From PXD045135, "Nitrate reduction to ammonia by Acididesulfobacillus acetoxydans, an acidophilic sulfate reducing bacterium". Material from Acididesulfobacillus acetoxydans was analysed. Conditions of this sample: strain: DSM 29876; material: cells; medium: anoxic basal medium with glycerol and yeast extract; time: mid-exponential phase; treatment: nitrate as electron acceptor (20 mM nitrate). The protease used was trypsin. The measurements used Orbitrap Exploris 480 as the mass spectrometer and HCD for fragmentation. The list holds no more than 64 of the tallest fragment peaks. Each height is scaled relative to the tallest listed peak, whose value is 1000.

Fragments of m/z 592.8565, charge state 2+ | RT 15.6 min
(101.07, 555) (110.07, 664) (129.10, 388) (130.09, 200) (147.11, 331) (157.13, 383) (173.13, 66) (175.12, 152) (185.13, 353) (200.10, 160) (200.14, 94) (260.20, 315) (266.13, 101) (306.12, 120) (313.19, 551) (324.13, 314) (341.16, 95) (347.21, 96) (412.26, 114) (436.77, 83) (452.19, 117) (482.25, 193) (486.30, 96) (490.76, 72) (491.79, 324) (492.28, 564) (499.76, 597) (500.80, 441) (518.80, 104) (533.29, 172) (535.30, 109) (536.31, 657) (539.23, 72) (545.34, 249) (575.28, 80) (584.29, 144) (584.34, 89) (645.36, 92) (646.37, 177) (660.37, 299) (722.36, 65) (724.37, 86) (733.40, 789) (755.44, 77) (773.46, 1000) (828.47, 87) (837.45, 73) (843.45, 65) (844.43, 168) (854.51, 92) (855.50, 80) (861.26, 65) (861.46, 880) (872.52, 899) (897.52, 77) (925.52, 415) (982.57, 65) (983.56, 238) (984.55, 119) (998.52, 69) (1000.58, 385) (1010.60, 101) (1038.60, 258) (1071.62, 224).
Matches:
1. LAQVLDRELK [99%]
Modifications: none; Formula: C52H93N15O16; Precursor error: +5.0 ppm; Intensity explained: 62%; Bonds covered: 8 of 9; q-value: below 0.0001; From protein: 3-deoxy-8-phosphooctulonate synthase/3-deoxy-7-phosphoheptulonate synthase (DEACI_2591, A0A8S0WZM3); Residues: 329-338; Residues the ladder does not order: R7-E8
Ion assignments:
immonium Q	101.07
y1-H2O	129.10
y1-NH3	130.09
y1	147.11
a2	157.13
b2	185.13
internal AQ	200.10
y2	260.20
b3	313.19
b4	412.26
y7^2	436.77
y8-H2O^2	491.79
y8-NH3^2	492.28
y8^2	500.80
y9^2	536.31
y4	545.34
prec-NH3^2	584.34
y5	660.37
y6-H2O	755.44
y6	773.46
y7-H2O	854.51
y7-NH3	855.50
y7	872.52
a8	897.52
b8	925.52
y8-H2O	982.57
y8-NH3	983.56
y8	1000.58
a9	1010.60
b9	1038.60
y9	1071.62
Probable second peptide in the scan: DAHQSLWATR, charge 2, m/z 592.80; its peaks: y1 175.12, b3 324.13, y3 347.21, b4 452.19, y4 533.29, b5 539.23, y5 646.37, y6 733.40, y7 861.46, y8 998.52